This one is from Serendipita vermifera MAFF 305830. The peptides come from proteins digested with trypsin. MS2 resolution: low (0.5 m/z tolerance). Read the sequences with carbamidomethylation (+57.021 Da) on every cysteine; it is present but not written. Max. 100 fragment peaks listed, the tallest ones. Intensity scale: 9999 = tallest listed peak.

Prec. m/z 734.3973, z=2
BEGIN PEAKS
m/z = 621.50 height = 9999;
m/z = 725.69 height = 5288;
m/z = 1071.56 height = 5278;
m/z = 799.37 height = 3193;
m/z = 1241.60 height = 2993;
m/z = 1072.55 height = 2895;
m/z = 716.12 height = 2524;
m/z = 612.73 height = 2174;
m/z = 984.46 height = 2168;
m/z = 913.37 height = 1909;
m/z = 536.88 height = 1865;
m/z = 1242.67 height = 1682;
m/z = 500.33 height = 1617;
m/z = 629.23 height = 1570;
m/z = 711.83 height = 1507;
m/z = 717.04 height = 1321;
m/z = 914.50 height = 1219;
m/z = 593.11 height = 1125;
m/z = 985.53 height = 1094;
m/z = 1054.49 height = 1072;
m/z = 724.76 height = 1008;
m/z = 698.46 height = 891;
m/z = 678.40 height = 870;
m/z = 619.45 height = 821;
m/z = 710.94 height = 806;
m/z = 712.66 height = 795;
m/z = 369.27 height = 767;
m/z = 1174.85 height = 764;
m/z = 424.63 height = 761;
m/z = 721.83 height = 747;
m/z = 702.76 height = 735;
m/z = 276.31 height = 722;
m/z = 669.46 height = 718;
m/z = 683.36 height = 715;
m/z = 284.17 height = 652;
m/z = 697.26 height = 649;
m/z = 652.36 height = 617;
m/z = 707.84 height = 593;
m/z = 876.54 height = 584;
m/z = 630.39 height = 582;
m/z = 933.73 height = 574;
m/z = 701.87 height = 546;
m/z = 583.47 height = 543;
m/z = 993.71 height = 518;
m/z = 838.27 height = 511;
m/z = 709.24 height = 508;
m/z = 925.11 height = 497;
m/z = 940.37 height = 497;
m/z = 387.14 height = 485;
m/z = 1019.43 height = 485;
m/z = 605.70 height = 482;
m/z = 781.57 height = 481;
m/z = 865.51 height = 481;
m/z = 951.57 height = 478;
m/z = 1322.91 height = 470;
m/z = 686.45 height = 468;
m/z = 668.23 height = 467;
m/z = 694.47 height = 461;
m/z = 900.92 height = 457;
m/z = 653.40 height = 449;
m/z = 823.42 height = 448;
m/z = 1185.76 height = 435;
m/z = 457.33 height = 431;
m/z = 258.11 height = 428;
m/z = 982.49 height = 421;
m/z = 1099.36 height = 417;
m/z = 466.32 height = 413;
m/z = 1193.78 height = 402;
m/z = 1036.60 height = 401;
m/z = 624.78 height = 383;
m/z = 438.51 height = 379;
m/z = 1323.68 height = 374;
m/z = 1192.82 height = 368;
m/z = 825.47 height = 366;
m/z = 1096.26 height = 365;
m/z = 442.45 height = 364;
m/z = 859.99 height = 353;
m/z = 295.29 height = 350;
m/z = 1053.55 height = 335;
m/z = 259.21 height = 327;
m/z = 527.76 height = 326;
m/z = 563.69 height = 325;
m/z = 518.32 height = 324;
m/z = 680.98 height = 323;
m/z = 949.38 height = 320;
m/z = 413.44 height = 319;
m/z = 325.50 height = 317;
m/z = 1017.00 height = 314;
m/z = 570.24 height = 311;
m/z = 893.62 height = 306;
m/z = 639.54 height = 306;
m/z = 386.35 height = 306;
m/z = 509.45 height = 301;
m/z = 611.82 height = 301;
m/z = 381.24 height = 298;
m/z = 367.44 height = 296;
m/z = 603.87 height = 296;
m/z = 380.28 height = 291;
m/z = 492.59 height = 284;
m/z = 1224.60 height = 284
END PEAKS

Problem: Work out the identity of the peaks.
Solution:
  500.33 y4
  629.23 y5 +E
  799.37 y7 +GL
  913.37 y8 +N
  984.46 y9 +A
  1071.56 y10 +S
  593.11 y11^2+ +L
  1241.60 y12 +G
  621.50 y12^2+
  284.17 b3 +LIG
  669.46 b7
  258.11 y2-H2O
  1053.55 y10-H2O
  1054.49 y10-NH3
  1224.60 y12-NH3
  466.32 b5-H2O
  652.36 b7-NH3
  951.57 b10-NH3
  369.27 a4
  725.69 precursor-H2O^2+
  630.39 y5 13C
  914.50 y8 13C
  985.53 y9 13C
  1072.55 y10 13C
  1242.67 y12 13C

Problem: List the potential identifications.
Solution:
* LIGLSANGLESHEK | very strong, 99%